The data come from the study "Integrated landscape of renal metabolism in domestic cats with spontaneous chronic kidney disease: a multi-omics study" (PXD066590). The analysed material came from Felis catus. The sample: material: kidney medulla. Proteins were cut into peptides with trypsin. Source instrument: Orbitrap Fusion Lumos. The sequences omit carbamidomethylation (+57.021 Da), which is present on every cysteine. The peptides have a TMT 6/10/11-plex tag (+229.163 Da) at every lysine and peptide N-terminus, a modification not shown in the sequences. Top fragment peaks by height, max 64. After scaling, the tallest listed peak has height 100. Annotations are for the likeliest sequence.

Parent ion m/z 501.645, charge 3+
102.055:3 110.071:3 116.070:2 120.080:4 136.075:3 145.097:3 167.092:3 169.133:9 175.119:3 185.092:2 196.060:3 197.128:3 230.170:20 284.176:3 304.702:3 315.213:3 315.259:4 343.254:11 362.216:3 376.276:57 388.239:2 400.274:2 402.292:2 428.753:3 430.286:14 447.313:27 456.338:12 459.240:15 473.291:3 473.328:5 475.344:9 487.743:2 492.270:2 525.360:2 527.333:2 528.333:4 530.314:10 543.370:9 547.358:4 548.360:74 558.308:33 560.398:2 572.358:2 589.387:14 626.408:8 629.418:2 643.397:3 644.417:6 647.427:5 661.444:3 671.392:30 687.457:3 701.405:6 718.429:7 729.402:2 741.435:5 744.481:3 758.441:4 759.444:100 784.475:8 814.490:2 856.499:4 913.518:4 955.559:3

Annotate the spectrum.
y1 +K = 376.276, y2 +A = 447.313, y3 +T = 548.360, y4 +V = 647.427, y5 +P = 744.481, b1 +L = 343.254, b2 +L = 456.338, b3 +S = 543.370, b4 +T = 644.417, b5 +D = 759.444, b6 +P = 856.499, b7 +V = 955.559, y2-NH3 = 430.286, y4-H2O = 629.418, y4-H2O²⁺ = 315.213, b3-H2O = 525.360, b4-H2O = 626.408, b5-H2O = 741.435, a1 = 315.259, PV-CO internal = 169.133, PV internal = 197.128, cleaved tag = 230.170

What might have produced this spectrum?
LLSTDPVTAK
Certainty: 0.99
Probable second peptide in the scan: DNVLLENVK (3+, m/z 501.30): b2 = 459.240, y2 = 475.344, b3 = 558.308, y3 = 589.387, b4 = 671.392, y4 = 718.429, b5 = 784.475, b6 = 913.518